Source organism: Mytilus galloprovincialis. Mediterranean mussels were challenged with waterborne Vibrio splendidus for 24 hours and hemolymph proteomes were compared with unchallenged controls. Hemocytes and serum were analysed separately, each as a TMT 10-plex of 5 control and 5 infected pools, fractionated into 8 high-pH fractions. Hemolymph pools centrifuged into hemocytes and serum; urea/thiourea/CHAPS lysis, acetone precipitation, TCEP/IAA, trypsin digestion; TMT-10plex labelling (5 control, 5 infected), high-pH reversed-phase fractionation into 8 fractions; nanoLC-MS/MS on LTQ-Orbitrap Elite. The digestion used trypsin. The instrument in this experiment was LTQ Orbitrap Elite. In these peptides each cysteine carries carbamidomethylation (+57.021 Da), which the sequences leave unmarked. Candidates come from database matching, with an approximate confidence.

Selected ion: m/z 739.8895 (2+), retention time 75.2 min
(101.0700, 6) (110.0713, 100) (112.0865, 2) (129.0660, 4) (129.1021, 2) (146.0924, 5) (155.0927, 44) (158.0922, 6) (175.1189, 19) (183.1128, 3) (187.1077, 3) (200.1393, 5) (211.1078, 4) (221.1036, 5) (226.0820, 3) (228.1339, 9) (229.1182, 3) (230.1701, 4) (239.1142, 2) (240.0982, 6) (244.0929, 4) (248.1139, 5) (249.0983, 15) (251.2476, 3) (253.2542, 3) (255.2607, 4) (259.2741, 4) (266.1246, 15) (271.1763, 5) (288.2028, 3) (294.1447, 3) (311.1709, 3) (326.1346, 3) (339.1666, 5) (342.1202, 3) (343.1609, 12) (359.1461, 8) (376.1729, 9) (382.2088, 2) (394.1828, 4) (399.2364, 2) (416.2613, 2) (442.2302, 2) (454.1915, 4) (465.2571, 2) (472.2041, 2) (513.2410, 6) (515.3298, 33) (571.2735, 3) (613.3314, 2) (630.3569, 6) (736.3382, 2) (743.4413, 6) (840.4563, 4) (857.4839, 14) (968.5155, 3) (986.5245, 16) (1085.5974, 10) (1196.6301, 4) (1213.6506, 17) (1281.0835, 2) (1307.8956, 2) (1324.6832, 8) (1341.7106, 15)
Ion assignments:
y1+ 175.1189
y2+ 288.2028
y3+ 416.2613
y4+ 515.3298
y5+ 630.3569
y6+ 743.4413
y7+ 857.4839
y8+ 986.5245
y9+ 1085.5974
y10+ 1213.6506
y11+ 1341.7106
b2+ 266.1246
b3+ 394.1828
b6+ 736.3382
y1-NH3+ 158.0922
y2-NH3+ 271.1763
y3-NH3+ 399.2364
y5-NH3+ 613.3314
y7-NH3+ 840.4563
y8-H2O+ 968.5155
y10-NH3+ 1196.6301
y11-NH3+ 1324.6832
b2-H2O+ 248.1139
b2-NH3+ 249.0983
b3-H2O+ 376.1729
int(QV-CO) 200.1393
int(VE-H2O) 211.1078
int(EN-H2O) 226.0820
int(QV) 228.1339
int(VE) 229.1182
int(EN) 244.0929
int(VEN) 343.1609
int(NLDV) 442.2302
int(ENLD) 472.2041
immonium Q 101.0700
immonium H 110.0713
immonium R-NH3 112.0865
Peptide call: HQQVENLDVQLR - 0.99
Chemical formula: C62H103N21O21
Monoisotopic mass: 1477.7637 Da
Precursor error: +0.5 ppm
Matched intensity: 73%
Backbone bonds with an ion: 11 of 11
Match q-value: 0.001
Protein match: Sorting nexin-2 (MGAL_10B019760, A0A8B6DEG7)
Species: Mytilus galloprovincialis
Neutral mass: 1477.764 Da